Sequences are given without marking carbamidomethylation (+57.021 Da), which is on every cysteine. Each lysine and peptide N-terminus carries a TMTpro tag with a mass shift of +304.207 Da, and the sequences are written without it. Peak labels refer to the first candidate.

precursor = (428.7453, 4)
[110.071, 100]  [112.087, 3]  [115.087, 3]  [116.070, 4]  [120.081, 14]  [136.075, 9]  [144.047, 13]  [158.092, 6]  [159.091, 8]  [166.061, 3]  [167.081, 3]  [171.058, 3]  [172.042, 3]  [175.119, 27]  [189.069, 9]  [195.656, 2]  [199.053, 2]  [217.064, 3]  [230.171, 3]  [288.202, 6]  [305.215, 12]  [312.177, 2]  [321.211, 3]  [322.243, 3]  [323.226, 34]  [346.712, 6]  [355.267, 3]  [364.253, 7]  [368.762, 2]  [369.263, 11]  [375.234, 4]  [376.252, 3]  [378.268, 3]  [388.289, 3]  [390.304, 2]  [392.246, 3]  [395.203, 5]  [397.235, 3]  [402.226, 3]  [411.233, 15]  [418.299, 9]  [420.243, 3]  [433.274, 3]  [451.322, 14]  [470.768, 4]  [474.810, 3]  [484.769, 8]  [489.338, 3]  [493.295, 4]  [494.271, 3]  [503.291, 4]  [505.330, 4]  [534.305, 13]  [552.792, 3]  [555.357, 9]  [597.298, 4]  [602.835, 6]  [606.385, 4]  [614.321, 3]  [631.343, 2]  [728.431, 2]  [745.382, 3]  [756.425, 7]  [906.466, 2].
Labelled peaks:
175.12,y1
288.20,y2
375.23,y3
503.29,y4
418.30,b1
555.36,b2
346.71,b3++
411.23,b4++
484.77,b5++
158.09,y1-NH3
614.32,y5-NH3
402.23,b4-H2O++
390.30,a1
110.07,imm(H)
112.09,imm(R-NH3)
120.08,imm(F)
305.22,tag ion
Sequences that fit: {"LHHEFLQQSLR": 0.99}
Modified residues: only the fixed ones
Error: +1.8 ppm
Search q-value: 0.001
From protein: Mediator of RNA polymerase II transcription subunit 23 (MED23, Q9ULK4)
Protein positions: 453-463
Precursor neutral mass: 1710.952 Da

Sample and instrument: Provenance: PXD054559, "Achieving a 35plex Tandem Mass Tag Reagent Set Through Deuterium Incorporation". Sample source (organism): Homo sapiens. Recorded for this sample: material: cells. Digestion: trypsin. The spectra were recorded with HCD fragmentation.